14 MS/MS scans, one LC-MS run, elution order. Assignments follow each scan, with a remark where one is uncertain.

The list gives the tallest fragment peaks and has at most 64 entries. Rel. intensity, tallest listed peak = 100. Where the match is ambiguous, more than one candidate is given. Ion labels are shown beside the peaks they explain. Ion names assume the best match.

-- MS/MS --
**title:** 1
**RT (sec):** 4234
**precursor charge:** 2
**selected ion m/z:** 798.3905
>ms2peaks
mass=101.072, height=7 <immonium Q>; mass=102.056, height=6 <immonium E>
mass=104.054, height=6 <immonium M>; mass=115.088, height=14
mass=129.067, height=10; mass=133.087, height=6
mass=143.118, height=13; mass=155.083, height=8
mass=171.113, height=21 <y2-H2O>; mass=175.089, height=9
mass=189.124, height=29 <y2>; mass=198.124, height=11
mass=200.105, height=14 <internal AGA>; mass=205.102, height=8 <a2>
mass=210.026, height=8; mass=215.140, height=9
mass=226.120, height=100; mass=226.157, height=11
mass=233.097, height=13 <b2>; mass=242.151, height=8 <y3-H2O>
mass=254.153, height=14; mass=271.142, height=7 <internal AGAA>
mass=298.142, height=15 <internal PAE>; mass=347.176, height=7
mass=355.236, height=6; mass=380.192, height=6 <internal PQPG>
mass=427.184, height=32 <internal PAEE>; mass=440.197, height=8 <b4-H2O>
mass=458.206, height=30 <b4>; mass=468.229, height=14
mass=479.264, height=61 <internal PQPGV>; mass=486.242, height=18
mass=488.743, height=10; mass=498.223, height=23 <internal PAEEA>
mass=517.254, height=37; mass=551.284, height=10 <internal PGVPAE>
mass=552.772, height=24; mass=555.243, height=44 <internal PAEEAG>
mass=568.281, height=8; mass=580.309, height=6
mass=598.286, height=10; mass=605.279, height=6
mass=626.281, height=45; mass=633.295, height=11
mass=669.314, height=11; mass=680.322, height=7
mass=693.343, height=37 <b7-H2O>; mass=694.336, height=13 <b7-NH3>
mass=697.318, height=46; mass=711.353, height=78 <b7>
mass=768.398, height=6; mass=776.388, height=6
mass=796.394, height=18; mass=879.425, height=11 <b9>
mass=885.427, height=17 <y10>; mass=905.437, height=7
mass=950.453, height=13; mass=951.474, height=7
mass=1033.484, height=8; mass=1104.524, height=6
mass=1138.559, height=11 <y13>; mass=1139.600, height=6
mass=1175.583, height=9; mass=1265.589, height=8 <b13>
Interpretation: MTPQPGVPAEEAGAAVA
Certainty: 0.85
Monoisotopic mass: 1594.7661 Da; Mass error: +0.2 ppm; Residues whose order the peaks leave open: M1-T2, P3-Q4, P5-V7, P8-A9, E10-G13, V16-A17

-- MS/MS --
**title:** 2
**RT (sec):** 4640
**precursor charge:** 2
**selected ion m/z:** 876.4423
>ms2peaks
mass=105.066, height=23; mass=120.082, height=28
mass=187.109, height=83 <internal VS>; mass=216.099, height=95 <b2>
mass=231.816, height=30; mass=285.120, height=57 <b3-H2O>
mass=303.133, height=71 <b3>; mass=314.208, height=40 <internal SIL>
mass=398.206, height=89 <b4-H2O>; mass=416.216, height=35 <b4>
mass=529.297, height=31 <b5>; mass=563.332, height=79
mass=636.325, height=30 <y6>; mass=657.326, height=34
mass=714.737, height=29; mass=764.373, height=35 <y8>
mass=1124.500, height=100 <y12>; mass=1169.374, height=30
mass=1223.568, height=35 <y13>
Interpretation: SQSILVSGESGAGKTETT
Certainty: 0.90
Monoisotopic mass: 1750.8585 Da; Mass error: +6.6 ppm; Residues whose order the peaks leave open: S1-Q2, S7-S10, G11-A12, G13-T18

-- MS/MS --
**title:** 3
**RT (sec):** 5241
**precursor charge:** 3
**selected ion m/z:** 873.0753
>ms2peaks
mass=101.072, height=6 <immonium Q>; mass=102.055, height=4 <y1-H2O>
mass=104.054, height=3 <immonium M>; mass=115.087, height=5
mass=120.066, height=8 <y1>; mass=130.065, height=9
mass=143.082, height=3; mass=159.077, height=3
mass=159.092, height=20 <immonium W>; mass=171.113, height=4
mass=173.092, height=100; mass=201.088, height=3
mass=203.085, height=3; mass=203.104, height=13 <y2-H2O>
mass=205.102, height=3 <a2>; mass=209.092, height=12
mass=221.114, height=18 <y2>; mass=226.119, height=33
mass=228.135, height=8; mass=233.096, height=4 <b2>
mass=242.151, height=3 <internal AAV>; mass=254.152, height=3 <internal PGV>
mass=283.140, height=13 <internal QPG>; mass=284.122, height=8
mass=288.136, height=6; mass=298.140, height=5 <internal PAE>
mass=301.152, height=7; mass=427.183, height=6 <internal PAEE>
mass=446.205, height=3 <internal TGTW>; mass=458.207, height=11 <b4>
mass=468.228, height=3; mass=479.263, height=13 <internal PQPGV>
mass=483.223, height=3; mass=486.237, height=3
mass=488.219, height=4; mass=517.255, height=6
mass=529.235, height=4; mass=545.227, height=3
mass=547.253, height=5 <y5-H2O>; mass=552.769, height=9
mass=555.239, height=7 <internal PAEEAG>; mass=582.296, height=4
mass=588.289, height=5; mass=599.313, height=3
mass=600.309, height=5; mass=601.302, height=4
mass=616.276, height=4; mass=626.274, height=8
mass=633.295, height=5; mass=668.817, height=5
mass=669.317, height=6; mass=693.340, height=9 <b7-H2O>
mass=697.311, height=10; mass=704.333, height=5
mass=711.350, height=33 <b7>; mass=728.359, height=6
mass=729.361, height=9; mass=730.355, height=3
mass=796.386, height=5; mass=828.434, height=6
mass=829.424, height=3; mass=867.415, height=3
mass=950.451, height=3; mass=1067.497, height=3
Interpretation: MTPQPGVPAEEAGAAVAAESSTGTWTT
Certainty: 0.60

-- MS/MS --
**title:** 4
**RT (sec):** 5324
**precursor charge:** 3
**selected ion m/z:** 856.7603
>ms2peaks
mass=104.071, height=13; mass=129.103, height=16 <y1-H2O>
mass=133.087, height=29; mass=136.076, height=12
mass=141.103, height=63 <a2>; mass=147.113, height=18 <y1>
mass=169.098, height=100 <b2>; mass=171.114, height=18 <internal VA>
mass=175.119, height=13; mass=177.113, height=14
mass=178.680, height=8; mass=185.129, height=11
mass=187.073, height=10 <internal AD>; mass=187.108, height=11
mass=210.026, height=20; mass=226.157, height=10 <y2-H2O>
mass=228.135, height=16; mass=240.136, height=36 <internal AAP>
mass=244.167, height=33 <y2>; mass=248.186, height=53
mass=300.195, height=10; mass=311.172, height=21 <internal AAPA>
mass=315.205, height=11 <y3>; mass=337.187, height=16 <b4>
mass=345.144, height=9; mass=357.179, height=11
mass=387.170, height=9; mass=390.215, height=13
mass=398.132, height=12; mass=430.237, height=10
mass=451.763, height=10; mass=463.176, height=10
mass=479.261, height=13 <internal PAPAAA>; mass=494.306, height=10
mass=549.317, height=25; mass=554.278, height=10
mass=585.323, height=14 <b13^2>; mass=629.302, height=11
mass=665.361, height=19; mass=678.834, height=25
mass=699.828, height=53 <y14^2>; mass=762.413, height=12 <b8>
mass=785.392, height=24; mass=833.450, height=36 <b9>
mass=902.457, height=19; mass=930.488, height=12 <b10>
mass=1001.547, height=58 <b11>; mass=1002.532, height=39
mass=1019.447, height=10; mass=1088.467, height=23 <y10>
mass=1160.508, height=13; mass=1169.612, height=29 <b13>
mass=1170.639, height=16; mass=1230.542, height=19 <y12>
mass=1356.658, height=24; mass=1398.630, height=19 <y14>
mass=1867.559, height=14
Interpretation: APPAPKEAAPAPAPAAADDDEEVAAPK with an M+1 precursor
Certainty: 0.90
Monoisotopic mass: 2566.2551 Da; Residues whose order the peaks leave open: A1-P2, P3-A4, P5-A8, P12-A13, P14-A15, D18-A24

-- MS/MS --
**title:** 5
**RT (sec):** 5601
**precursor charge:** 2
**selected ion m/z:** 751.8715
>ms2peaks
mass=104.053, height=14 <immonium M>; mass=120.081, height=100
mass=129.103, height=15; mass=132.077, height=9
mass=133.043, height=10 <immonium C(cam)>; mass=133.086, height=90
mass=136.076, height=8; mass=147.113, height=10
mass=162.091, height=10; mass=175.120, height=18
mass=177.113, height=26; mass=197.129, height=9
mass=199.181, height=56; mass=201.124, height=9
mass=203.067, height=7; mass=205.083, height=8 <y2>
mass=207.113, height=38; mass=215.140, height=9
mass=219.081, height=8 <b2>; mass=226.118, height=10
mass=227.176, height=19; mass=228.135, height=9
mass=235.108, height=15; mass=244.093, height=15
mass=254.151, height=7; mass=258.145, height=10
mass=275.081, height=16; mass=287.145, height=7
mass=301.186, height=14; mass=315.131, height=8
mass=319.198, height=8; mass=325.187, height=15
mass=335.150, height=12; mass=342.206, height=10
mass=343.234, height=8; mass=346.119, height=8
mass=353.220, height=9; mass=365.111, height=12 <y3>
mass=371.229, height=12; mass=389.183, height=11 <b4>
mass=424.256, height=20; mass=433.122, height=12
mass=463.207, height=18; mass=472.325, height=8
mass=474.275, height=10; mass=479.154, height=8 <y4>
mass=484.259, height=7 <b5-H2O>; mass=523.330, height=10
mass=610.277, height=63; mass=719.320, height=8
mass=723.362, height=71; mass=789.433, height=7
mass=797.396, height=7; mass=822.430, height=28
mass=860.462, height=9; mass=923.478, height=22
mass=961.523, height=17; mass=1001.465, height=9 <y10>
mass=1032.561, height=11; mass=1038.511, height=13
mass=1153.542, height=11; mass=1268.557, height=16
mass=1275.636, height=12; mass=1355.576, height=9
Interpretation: MSLGLPVGAVVNC[+57.0215]AD
Certainty: 0.85
Monoisotopic mass: 1501.7269 Da; Mass error: +1.0 ppm; Residues whose order the peaks leave open: M1-S2, L3-G4, P6-V11, A14-D15

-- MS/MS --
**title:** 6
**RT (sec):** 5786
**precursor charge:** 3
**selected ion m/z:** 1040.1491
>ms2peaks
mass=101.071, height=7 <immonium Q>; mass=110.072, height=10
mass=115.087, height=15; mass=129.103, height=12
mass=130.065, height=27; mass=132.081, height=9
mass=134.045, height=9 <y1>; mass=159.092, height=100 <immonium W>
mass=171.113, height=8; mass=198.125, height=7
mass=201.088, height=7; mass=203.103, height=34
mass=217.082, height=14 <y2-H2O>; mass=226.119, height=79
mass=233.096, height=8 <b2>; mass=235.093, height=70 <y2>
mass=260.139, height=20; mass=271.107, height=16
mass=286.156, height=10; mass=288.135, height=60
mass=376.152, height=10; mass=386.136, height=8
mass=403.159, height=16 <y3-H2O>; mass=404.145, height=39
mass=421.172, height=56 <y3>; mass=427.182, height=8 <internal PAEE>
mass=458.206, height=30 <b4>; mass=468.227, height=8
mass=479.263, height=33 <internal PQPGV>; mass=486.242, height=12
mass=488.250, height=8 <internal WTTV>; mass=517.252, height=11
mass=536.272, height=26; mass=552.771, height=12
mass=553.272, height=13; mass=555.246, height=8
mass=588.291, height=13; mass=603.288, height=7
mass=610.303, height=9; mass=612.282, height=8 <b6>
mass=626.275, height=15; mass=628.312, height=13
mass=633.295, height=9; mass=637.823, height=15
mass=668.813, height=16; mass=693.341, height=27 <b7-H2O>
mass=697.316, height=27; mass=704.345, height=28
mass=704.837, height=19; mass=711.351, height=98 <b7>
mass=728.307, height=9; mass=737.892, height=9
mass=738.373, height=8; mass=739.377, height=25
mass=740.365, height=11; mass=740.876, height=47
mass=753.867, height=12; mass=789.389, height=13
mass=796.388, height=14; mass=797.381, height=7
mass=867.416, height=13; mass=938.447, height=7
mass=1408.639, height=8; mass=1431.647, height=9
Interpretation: MTPQPGVPAEEAGAAVAAESSTGTWTTVWTD
Certainty: 0.60

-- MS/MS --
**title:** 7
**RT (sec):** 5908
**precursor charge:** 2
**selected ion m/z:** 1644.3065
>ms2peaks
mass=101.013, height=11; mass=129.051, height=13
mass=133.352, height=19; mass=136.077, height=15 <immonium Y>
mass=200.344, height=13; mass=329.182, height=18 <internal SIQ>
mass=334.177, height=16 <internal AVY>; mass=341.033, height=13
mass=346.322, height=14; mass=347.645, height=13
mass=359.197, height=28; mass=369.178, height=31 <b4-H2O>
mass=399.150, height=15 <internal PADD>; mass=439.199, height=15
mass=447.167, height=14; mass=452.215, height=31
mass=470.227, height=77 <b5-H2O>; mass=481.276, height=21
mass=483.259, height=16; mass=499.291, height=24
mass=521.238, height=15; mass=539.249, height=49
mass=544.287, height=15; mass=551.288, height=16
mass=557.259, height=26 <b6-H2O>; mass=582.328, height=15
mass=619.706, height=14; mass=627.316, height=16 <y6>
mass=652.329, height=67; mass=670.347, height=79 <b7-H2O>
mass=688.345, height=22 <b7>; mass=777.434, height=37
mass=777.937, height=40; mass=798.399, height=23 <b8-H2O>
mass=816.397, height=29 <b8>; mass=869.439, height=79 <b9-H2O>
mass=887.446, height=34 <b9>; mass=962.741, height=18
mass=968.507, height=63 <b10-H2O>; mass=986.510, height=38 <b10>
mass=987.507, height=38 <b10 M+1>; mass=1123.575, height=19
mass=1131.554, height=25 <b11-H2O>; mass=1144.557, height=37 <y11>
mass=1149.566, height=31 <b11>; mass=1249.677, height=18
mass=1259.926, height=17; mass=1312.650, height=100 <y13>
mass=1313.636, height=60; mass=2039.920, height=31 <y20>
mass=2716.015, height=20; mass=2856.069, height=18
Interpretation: EGSITSIQAVYVPADDLTDPAPATTFAHLDAT
Certainty: 0.90
Monoisotopic mass: 3286.5881 Da; Mass error: +3.1 ppm; Residues whose order the peaks leave open: E1-I7, P13-D19, P20-A21, P22-F26, A27-T32

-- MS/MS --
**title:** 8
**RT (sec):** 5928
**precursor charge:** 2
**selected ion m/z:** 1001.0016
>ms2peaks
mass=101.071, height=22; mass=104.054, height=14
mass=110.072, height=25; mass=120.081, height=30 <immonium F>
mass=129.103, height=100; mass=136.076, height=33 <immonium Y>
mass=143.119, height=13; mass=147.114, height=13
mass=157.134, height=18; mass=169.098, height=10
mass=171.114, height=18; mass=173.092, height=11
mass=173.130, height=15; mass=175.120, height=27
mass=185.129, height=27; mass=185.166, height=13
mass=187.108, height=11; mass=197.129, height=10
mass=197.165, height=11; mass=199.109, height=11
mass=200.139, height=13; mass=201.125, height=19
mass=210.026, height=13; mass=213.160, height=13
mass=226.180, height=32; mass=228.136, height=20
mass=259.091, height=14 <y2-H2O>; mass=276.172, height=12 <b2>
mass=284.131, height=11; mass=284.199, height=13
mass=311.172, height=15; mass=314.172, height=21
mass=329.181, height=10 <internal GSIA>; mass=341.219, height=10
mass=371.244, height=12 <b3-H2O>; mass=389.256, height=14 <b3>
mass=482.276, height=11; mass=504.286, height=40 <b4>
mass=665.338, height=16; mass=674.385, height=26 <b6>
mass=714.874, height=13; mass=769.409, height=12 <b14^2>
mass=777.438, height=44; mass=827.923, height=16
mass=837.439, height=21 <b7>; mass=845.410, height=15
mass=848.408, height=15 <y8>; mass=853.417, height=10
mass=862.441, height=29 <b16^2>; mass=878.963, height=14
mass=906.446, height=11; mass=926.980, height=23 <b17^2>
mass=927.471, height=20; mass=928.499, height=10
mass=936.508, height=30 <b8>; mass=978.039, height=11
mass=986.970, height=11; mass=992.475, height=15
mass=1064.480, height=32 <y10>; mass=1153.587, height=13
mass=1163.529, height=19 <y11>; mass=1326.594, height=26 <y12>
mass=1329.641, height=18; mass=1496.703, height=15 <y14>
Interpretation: KFLDGIYVSEKGSIADEE with an M+1 precursor
Certainty: 0.99
Monoisotopic mass: 1998.9786 Da; Residues whose order the peaks leave open: K1-F2, G5-I6, S9-E10, K11-I14, A15-D16

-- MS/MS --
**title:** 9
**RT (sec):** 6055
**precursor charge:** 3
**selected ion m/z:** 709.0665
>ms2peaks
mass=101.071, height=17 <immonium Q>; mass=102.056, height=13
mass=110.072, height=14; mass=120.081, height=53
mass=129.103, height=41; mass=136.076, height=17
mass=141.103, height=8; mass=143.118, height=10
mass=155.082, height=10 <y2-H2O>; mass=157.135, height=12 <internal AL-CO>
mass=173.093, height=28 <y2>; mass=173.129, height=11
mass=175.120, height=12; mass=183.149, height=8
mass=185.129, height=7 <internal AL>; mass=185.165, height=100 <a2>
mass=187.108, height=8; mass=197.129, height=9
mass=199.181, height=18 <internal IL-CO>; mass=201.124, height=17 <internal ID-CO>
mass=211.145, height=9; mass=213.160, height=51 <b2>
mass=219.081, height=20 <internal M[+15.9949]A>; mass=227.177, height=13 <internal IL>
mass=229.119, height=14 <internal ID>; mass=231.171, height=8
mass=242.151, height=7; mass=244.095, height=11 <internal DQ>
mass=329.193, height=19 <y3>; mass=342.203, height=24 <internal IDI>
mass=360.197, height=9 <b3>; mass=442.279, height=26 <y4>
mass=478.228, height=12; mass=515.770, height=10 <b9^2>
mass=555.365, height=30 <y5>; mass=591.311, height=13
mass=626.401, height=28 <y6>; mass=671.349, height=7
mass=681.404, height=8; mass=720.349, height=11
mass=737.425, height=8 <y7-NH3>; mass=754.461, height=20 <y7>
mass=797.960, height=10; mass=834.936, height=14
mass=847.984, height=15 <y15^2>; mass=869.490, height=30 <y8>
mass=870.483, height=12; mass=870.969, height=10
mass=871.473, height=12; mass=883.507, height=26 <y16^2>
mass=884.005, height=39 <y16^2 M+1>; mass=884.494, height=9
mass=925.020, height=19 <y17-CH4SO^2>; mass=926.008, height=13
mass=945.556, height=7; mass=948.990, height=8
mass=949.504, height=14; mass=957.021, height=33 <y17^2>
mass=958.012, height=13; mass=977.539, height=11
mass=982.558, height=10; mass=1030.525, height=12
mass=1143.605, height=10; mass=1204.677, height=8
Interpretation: VLM[+15.9949]ATNRIDILDQALLRPG
Certainty: 0.99
Monoisotopic mass: 2124.1725 Da; Mass error: +2.4 ppm; Residues whose order the peaks leave open: V1-L2, T5-D9, P18-G19

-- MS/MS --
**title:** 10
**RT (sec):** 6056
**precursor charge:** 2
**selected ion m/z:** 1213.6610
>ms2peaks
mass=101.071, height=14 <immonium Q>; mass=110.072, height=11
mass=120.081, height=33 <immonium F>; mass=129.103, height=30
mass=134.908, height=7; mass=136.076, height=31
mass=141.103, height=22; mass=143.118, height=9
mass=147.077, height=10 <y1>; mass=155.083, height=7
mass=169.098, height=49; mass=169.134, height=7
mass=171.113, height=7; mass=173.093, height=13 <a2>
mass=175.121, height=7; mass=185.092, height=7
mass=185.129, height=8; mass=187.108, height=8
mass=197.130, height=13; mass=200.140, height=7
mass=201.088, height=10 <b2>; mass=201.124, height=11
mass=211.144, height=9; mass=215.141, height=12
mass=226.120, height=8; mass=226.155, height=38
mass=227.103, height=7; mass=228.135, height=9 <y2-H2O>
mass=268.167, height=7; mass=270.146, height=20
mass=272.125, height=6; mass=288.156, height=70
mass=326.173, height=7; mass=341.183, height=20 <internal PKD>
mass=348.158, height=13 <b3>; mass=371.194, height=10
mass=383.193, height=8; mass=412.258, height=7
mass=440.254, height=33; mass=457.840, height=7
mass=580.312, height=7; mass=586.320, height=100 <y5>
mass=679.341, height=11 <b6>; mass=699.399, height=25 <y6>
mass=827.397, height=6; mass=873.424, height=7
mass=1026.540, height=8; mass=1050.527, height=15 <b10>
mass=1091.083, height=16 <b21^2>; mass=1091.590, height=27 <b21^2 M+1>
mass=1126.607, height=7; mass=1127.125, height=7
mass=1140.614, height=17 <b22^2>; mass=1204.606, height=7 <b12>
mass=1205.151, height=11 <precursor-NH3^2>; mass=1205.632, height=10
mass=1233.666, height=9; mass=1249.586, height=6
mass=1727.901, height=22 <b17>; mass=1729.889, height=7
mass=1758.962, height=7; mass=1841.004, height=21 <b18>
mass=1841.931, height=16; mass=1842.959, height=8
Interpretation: EAFFLAASGRPGPVLVDIPKDVQ
Certainty: 0.90
Monoisotopic mass: 2425.3005 Da; Mass error: +2.8 ppm; Residues whose order the peaks leave open: E1-A2, F4-A6, A7-R10, P11-G12, P13-D17, P19-D21

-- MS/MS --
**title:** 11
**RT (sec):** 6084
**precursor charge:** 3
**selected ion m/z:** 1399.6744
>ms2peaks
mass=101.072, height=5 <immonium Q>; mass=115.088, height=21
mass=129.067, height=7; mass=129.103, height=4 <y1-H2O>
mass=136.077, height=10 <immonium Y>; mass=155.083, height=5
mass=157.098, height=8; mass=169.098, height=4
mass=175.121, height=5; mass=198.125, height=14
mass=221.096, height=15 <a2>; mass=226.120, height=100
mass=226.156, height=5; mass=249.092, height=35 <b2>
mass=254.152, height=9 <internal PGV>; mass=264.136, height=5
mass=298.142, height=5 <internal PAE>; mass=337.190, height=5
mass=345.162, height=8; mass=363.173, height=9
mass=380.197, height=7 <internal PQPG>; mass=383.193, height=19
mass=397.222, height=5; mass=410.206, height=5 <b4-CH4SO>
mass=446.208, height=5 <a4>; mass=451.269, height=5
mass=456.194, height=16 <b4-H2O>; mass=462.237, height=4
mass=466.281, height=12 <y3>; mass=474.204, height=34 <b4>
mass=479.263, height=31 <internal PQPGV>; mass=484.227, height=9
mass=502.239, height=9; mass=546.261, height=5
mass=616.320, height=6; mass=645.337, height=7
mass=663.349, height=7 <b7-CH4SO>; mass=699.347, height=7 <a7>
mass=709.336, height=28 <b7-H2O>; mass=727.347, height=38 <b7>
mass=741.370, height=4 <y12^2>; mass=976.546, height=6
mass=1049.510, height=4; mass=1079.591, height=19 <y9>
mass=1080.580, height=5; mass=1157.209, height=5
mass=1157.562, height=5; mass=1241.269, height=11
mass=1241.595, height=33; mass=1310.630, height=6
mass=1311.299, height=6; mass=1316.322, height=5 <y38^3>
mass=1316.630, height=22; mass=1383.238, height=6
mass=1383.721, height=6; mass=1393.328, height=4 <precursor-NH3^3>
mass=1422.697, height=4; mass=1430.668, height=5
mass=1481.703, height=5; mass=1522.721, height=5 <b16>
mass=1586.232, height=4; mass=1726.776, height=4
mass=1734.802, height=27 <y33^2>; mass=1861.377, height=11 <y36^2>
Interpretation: M[+15.9949]TPQPGVPAEEAGAAVAAESSTGTWTTVWTDGLTNLDRYK with an M+2 precursor
Certainty: 0.60

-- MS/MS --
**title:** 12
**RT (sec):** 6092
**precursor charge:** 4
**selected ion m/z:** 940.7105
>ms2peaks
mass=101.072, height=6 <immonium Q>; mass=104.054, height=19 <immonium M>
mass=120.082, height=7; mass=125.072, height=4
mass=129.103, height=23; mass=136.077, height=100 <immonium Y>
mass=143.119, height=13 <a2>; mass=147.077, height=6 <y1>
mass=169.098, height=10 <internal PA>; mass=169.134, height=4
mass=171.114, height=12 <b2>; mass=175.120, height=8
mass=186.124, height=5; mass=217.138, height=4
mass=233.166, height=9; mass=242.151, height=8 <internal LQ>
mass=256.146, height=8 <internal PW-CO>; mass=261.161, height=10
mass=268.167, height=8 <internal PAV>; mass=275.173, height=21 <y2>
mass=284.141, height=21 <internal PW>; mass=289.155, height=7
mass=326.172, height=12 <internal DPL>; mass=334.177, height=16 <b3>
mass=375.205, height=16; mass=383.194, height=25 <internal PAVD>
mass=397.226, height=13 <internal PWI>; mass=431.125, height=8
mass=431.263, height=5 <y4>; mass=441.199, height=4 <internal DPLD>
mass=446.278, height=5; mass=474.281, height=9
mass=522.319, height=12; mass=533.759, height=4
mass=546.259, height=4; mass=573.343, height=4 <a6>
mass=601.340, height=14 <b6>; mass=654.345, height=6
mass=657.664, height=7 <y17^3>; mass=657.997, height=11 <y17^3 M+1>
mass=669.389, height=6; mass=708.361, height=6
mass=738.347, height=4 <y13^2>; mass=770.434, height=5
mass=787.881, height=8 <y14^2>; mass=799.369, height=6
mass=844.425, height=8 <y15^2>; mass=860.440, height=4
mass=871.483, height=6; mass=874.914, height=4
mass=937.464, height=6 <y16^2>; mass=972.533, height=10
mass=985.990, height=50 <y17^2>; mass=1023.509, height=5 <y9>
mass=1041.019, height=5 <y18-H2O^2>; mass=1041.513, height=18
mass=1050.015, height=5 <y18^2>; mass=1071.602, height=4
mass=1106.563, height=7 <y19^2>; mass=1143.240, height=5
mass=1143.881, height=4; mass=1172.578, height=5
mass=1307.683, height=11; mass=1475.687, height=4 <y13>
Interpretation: GIYPAVDPLDSTSTMLQPWIVGEEHYETAQGVKQ
Certainty: 0.90
Monoisotopic mass: 3758.8138 Da; Mass error: -0.2 ppm; Residues whose order the peaks leave open: G1-I2, P4-V6, D7-M15, G22-H25, Y26-Q30, G31-V32

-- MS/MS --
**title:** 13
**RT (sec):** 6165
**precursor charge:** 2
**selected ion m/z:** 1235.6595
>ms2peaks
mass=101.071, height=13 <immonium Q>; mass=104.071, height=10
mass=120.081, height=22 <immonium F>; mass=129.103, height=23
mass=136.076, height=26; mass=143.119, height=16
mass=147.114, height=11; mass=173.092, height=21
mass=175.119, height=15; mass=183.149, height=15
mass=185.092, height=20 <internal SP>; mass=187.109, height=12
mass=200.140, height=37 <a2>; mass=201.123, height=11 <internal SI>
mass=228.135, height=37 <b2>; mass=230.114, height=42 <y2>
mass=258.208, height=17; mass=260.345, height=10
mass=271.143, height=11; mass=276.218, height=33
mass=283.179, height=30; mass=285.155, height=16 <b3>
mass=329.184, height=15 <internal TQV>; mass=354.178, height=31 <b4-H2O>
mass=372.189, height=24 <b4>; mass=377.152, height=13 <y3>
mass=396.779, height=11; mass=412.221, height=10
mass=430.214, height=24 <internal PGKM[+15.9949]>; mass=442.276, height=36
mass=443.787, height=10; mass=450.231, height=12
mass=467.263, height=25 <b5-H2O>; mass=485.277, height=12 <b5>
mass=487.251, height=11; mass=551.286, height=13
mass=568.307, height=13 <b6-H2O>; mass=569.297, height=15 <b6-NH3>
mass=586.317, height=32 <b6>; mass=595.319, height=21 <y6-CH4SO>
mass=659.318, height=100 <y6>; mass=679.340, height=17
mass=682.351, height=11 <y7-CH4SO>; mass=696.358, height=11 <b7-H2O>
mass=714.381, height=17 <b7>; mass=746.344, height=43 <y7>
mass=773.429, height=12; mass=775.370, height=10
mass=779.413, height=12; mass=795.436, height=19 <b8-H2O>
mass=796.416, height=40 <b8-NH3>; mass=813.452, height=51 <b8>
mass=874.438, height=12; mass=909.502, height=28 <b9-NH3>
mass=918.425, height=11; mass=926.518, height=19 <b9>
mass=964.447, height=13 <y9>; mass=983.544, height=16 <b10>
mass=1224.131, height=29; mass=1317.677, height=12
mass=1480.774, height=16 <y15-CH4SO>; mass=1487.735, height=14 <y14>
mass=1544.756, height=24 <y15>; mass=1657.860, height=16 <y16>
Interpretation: NIGSITQVIGPVLDVAFSPGKM[+15.9949]PN
Certainty: 0.99
Monoisotopic mass: 2469.2937 Da; Mass error: +4.3 ppm; Residues whose order the peaks leave open: N1-I2, P11-V15, A16-F17, P19-K21, P23-N24

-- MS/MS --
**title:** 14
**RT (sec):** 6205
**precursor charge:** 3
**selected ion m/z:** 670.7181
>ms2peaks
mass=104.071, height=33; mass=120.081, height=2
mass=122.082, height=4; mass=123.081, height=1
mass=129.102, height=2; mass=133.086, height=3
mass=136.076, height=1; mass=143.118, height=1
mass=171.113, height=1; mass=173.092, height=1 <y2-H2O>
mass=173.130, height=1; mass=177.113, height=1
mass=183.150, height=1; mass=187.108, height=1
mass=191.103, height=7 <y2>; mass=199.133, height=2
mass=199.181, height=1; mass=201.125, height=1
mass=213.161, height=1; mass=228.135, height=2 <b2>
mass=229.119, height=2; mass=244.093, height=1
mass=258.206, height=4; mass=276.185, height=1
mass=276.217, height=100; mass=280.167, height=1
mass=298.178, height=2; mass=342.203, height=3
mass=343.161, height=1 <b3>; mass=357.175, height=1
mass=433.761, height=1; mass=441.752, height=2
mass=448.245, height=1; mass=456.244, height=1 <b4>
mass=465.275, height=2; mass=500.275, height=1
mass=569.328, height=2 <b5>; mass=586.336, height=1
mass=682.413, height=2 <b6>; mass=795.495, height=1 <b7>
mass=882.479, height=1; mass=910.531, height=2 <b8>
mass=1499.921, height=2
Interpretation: VQDLLLLDVTPLSLGLETA
Certainty: 0.90
Monoisotopic mass: 2009.1296 Da; Mass error: +1.4 ppm; Residues whose order the peaks leave open: V1-Q2, V9-E17, T18-A19

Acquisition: The sample originates from Marchantia polymorpha. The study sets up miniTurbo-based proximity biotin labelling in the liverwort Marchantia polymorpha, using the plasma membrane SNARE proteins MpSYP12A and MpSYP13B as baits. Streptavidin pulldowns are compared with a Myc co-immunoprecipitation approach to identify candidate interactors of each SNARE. The protein sample was treated with trypsin for digestion. Fragment spectra were generated by HCD and measured on Q Exactive.